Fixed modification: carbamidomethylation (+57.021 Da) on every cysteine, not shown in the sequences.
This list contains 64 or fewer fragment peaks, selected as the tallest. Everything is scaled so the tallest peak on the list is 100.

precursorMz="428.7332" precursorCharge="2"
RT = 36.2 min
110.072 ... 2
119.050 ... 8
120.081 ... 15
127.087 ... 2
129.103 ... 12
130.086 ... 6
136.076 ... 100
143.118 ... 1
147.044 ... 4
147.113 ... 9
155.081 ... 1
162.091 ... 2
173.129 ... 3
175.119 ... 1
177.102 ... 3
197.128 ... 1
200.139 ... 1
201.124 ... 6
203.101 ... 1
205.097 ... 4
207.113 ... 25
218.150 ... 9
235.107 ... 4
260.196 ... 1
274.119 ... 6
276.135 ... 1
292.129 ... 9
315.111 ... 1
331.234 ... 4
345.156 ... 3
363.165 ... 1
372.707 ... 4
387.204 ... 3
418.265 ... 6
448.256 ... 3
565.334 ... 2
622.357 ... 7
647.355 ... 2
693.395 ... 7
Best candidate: YAGFSLAK, near certain
Formula: C41H61N9O11
Calculated monoisotopic mass: 855.4491 Da
Mass error: +3.3 ppm
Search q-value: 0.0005
From protein: tRNA synthetase, class II (TPE_0416, S5ZK22)
Precursor neutral mass: 855.452 Da
Stretches of unproven order: none
Annotation:
110.072 ... 2 unassigned
119.050 ... 8 unassigned
120.081 ... 15 F immonium
127.087 ... 2 unassigned
129.103 ... 12 y_1-H2O
130.086 ... 6 y_1-NH3
136.076 ... 100 Y immonium
143.118 ... 1 unassigned
147.044 ... 4 unassigned
147.113 ... 9 y_1
155.081 ... 1 unassigned
162.091 ... 2 unassigned
173.129 ... 3 unassigned
175.119 ... 1 unassigned
177.102 ... 3 internal GF-CO
197.128 ... 1 unassigned
200.139 ... 1 y_2-H2O
201.124 ... 6 y_2-NH3
203.101 ... 1 unassigned
205.097 ... 4 internal GF
207.113 ... 25 a_2
218.150 ... 9 y_2
235.107 ... 4 b_2
260.196 ... 1 unassigned
274.119 ... 6 b_3-H2O
276.135 ... 1 internal AGF
292.129 ... 9 b_3
315.111 ... 1 unassigned
331.234 ... 4 y_3
345.156 ... 3 unassigned
363.165 ... 1 internal AGFS
372.707 ... 4 unassigned
387.204 ... 3 unassigned
418.265 ... 6 y_4
448.256 ... 3 unassigned
565.334 ... 2 y_5
622.357 ... 7 y_6
647.355 ... 2 unassigned
693.395 ... 7 y_7

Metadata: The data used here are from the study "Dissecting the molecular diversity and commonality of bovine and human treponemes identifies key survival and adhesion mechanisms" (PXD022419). Sample conditions: organism: Treponema pedis; material: cell pellet. The peptides come from proteins digested with trypsin. Data were collected on Q Exactive.